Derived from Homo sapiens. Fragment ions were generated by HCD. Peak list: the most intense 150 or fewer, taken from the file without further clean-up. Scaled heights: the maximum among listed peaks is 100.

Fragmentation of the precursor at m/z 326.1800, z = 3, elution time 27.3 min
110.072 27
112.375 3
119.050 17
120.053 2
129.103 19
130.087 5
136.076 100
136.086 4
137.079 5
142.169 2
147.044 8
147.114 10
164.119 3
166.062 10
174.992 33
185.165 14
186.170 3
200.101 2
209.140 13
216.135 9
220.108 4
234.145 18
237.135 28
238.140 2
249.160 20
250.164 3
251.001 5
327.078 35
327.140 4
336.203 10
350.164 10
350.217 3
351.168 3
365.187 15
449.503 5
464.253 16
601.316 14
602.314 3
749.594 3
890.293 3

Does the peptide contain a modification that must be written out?
No modification to report.

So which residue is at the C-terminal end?
K (lysine).

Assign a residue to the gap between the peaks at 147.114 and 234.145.
Gap 87.031: serine (S), residue mass 87.032.

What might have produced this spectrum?
YIVHVMSK, secure, 99%

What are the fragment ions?
imm(H) = 110.072 | y_1-H2O = 129.103 | y_1-NH3 = 130.087 | imm(Y) = 136.076 | imm(Y) isotope = 137.079 | y_1 = 147.114 | internal VH-CO = 209.140 | y_2-H2O = 216.135 | y_2 = 234.145 | internal VH = 237.135 | internal VH isotope = 238.140 | a_2 = 249.160 | a_2 isotope = 250.164 | internal VHV = 336.203 | internal IVH = 350.217 | y_3 = 365.187 | y_4 = 464.253 | y_5 = 601.316 | y_5 isotope = 602.314